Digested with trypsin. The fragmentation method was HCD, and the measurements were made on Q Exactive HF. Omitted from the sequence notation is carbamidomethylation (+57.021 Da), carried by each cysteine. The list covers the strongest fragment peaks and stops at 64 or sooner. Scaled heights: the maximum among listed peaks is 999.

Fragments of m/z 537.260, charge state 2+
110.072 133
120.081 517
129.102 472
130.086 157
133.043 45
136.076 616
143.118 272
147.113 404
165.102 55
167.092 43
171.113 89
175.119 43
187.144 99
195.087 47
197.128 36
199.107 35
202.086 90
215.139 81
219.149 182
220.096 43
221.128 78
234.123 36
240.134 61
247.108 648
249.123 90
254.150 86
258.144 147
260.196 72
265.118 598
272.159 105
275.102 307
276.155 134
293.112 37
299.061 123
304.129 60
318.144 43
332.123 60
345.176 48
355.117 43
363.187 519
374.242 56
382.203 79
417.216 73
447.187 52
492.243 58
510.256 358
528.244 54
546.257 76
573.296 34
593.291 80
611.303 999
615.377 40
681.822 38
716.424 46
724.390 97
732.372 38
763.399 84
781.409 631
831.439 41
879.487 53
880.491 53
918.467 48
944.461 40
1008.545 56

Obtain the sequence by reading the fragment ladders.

Precursor neutral mass is 1072.505 Da (m/z 537.260, charge state 2+).

y fragments, read from the C-terminus, starting with one water and one proton (19.018):
y1 147.113: +128.095 = K
y2 276.155: +129.042 = E
y3 363.187: +87.032 = S
y4 510.256: +147.069 = F
y5 611.303: +101.047 = T
y6 724.390: +113.087 = L/I
y7 781.409: +57.019 = G
MH+ minus the last y ion: 292.10 = a mass that would fit E + Y

Result: [292.10]GLTFSEK, incomplete where a mass is shown. I and L are not distinguished.

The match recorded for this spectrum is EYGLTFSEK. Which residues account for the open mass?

EY weighs 292.106, for the gap of 292.10.
Calculated mass 1072.508 Da; observed 1072.505 Da.

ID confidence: 0.99
Peak labels: immonium F (120.081), y1-H2O (129.102), y1-NH3 (130.086), immonium Y (136.076), int GL-CO (143.118), y1 (147.113), int GL (171.113), int LT-CO (187.144), int LT-H2O (197.128), int LT (215.139), int TF-CO (221.128), int TF (249.123), int GLT-H2O (254.150), y2-H2O (258.144), a2 (265.118), int GLT (272.159), b2-H2O (275.102), y2 (276.155), b2 (293.112), b3-H2O (332.123), y3-H2O (345.176), y3 (363.187), y7-H2O 2+ (382.203), y4-H2O (492.243), y4 (510.256), b5-H2O (546.257), y5-H2O (593.291), y5 (611.303), y6 (724.390), y7-H2O (763.399), y7 (781.409)